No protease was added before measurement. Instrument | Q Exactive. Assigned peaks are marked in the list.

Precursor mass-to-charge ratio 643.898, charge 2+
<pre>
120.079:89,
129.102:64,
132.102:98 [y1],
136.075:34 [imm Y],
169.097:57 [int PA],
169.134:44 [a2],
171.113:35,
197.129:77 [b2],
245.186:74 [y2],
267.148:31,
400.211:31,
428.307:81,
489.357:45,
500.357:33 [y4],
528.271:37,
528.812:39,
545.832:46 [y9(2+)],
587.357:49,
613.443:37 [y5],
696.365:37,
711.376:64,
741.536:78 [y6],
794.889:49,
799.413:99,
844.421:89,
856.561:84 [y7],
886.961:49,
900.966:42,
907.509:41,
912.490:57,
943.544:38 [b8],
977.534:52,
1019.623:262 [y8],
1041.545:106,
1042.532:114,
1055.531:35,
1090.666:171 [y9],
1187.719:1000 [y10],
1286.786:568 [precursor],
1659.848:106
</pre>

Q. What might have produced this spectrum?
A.
1) VPAYDKIRVLL | very high, 99%

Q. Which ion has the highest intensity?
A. It is y10 at m/z 1187.719: the last 10 residues (PAYDKIRVLL), charge 1+.

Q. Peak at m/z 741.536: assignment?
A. The annotation at m/z 741.536 is y6, which stands for the last 6 residues (KIRVLL), charge 1+.

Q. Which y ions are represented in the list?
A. y1, y2, y4, y5, y6, y7, y8, y9 and y10.

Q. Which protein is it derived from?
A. Syntaxin-binding protein 2 (STXBP2, Q15833), residues 398 to 408.